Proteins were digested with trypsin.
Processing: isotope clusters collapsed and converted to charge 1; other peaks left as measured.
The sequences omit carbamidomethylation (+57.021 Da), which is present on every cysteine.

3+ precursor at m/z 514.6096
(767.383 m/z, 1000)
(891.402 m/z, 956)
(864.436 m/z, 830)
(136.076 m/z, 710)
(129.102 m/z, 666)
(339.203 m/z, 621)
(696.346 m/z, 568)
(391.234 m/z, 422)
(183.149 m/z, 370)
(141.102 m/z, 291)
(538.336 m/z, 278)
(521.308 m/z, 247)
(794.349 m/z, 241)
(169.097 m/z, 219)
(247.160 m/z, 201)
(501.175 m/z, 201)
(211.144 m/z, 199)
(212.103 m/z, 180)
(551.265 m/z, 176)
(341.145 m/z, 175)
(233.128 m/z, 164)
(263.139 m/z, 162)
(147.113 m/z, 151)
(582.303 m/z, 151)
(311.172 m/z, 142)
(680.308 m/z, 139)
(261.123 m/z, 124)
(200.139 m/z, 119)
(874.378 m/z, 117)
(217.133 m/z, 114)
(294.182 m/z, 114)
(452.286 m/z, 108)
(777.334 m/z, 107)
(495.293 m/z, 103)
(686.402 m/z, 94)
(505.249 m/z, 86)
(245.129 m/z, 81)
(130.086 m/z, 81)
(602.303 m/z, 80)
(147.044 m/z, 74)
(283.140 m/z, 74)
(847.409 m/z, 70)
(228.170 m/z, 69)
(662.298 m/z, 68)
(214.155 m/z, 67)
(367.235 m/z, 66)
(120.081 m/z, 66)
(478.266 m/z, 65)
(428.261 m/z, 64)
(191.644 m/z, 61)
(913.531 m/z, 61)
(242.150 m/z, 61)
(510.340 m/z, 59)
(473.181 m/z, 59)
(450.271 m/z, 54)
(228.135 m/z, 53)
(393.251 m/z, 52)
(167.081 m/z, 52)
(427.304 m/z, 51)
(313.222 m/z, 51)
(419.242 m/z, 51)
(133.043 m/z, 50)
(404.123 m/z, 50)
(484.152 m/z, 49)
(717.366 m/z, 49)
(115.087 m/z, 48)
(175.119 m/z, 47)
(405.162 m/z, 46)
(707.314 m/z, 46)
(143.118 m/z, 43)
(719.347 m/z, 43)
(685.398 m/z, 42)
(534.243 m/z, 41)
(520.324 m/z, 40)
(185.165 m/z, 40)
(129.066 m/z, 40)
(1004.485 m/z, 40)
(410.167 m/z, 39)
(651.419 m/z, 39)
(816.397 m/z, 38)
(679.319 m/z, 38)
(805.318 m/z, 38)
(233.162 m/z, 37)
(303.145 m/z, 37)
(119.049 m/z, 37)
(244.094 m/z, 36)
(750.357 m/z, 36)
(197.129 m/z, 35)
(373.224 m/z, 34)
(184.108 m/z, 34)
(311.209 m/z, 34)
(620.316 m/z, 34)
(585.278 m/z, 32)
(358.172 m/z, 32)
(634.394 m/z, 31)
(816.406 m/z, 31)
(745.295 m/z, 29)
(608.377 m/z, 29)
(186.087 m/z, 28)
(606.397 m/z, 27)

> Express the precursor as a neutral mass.
1540.807 Da, obtained as 3 × (m/z − 1.00728).

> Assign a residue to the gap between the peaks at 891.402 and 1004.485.
The spacing of 113.083 matches leucine or isoleucine (L/I), whose residue mass is 113.084.

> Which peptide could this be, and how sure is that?
AKPIQIPNECPFK
Confidence in the match: 99%

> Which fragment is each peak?
147.113 [y1] | 294.182 [y2] | 391.234 [y3] | 551.265 [y4] | 680.308 [y5] | 794.349 [y6] | 891.402 [y7] | 1004.485 [y8] | 200.139 [b2] | 538.336 [b5] | 651.419 [b6] | 129.102 [y1-H2O] | 130.086 [y1-NH3] | 373.224 [y3-H2O] | 534.243 [y4-NH3] | 662.298 [y5-H2O] | 874.378 [y7-NH3] | 393.251 [b4-NH3] | 197.129 [b4-NH3^2] | 520.324 [b5-H2O] | 521.308 [b5-NH3] | 634.394 [b6-NH3] | 510.340 [a5] | 339.203 [int. PIQ] | 341.145 [int. PNE] | 404.123 [int. NEC] | 405.162 [int. CPF] | 452.286 [int. PIQI] | 501.175 [int. PNEC] | 745.295 [int. PNECPF] | 120.081 [Imm-F] | 133.043 [Imm-C(cam)]

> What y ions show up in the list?
y1, y2, y3, y4, y5, y6, y7 and y8.

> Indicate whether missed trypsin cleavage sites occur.
The peptide contains none.